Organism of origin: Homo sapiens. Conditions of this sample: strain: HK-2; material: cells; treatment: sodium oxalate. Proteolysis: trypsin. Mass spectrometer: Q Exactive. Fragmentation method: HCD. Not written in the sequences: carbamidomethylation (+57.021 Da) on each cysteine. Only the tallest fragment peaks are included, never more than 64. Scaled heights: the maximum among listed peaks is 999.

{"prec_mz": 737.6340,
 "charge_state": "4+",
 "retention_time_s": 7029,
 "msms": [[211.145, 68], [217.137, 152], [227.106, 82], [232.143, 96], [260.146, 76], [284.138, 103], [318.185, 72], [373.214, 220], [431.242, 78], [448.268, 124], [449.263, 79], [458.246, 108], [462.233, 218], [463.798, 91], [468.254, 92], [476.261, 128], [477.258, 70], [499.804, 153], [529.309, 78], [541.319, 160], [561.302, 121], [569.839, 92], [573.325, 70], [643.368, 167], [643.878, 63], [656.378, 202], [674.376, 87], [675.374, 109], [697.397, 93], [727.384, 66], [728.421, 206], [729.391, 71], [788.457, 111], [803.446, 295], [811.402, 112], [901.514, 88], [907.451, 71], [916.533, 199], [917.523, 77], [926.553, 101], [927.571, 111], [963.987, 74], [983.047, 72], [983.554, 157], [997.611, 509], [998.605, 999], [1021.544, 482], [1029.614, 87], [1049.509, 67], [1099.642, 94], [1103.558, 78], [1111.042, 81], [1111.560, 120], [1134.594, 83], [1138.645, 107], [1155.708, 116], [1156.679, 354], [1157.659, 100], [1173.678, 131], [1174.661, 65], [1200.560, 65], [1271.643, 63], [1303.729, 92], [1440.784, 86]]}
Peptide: MKPEIQPSDTSYLWHIPLSYVTEGR
Confidence in the match: 0.90
Chemical formula: C134H203N33O40S | Share of listed intensity explained: 18% | Cleavages seen: 9 of 24 | Protein: Leucyl-cystinyl aminopeptidase (LNPEP, Q9UIQ6) | Residues: 639-663
Assigned peaks:
1021.544,y9
462.233,y4
561.302,y5
811.402,y7
232.143,y2
1134.594,y10
1111.042,y19^2
1103.558,b19-H2O^2
260.146,b2
963.987,b16^2
729.391,y12^2
907.451,y8-NH3
727.384,b6